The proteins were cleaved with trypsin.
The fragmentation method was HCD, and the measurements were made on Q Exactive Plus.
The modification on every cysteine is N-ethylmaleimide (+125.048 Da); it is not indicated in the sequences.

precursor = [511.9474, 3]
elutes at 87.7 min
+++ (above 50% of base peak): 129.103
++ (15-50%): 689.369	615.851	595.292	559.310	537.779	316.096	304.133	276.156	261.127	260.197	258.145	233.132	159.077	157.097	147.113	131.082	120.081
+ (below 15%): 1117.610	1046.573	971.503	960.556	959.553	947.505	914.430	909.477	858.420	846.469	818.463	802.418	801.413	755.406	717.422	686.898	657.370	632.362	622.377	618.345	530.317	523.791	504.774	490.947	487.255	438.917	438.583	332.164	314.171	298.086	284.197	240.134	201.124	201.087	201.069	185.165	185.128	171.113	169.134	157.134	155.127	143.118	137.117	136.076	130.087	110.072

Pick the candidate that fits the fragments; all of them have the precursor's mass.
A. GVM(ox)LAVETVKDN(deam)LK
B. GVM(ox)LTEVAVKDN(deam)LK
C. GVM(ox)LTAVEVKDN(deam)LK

Select A (GVM(ox)LAVETVKDN(deam)LK). b and y ion matches: 13 for A, 10 for B and 11 for C.

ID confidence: 99%
Peak labels: 129.103 = a2, 260.197 = y2, 147.113 = y1, 157.097 = b2, 689.369 = y12++, 559.310 = y10++, 304.133 = b3, 233.132 = int M(ox)L-CO, 615.851 = y11++, 261.127 = int M(ox)L, 947.505 = y8, 185.128 = int LA, 332.164 = int M(ox)LA, 130.087 = y1-NH3, 1046.573 = y9, 1117.610 = y10, 657.370 = y12-CH4SO++, 523.791 = y9++, 818.463 = y7, 240.134 = b3-CH4SO, 157.134 = int LA-CO, 201.124 = int TV, 284.197 = int LAV, 618.345 = y5, 143.118 = int AV-CO, 171.113 = int AV